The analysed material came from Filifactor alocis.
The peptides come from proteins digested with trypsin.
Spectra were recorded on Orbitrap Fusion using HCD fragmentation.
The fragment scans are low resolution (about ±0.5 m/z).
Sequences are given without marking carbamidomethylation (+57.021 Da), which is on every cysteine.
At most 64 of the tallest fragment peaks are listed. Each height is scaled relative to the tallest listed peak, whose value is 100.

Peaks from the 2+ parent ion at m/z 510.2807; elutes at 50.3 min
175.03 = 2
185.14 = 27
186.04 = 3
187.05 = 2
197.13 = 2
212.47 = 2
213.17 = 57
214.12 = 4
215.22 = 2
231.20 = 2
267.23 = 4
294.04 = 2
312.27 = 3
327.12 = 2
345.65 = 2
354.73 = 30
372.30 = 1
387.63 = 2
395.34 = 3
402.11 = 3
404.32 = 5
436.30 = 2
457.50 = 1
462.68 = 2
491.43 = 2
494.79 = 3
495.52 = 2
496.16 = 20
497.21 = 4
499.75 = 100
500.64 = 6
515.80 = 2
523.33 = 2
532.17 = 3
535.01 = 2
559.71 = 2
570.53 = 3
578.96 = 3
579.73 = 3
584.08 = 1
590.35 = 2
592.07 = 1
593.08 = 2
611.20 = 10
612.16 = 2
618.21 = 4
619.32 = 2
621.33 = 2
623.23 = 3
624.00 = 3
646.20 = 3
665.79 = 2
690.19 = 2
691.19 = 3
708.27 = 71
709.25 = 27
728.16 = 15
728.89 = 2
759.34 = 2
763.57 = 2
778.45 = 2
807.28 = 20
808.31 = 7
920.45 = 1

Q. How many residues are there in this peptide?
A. Residues: 9.

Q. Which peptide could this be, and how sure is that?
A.
1. VLVPDGYTR: secure

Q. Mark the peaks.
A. 708.27 = y6; 213.17 = b2; 354.73 = y6^2; 185.14 = a2; 709.25 = y6 isotope; 807.28 = y7; 496.16 = y4; 611.20 = y5; 808.31 = y7 isotope; 404.32 = y7^2; 497.21 = y4 isotope; 691.19 = y6-NH3; 312.27 = b3; 612.16 = y5 isotope

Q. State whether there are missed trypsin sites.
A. Zero missed sites.

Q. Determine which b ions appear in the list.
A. b2 and b3.

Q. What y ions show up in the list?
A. y4, y5, y6 and y7.

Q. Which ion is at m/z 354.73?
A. Ion: y6^2. m/z: 354.73. Corresponds to the last 6 residues (PDGYTR), charge 2+.